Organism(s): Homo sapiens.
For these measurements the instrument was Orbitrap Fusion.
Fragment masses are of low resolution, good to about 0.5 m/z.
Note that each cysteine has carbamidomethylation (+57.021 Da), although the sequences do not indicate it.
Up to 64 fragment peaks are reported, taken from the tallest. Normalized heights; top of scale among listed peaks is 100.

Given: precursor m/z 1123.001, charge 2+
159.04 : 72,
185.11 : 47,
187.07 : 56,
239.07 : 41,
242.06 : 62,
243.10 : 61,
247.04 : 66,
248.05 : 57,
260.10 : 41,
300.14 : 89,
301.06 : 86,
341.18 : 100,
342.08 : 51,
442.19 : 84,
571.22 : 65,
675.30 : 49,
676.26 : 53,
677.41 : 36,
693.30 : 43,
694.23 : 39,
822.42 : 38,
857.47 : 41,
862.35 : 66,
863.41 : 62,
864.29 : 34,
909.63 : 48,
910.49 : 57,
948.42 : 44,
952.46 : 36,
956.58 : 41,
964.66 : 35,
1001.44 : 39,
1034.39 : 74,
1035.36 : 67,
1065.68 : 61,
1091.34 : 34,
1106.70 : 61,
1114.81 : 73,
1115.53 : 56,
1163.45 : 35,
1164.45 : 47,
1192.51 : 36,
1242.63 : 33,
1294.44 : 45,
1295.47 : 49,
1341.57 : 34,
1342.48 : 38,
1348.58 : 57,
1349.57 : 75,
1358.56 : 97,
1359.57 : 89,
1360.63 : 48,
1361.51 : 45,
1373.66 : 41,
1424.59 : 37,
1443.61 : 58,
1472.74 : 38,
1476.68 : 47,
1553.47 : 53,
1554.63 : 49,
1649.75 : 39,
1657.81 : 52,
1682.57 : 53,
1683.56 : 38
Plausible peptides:
- DALQK(+8.01)EEEMEGDYQETWK(+8.01): 0.99
Chemical formula: C83[13C]12H141N19[15N]4O37S | Backbone bonds with an ion: 13 of 17 | Measured neutral mass: 2243.987 Da | Order not shown by the fragments: K5-E6, G11-D12, Y13-Q14, W17-K18
Assignments:
mz,ion
187.07,b_2
300.14,b_3
341.18,y_2
442.19,y_3
571.22,y_4
675.30,b_6-H2O
676.26,b_6-NH3
693.30,b_6
822.42,b_7
862.35,y_6
909.63,y_14++
1034.39,y_8
1065.68,y_17++
1163.45,y_9
1294.44,y_10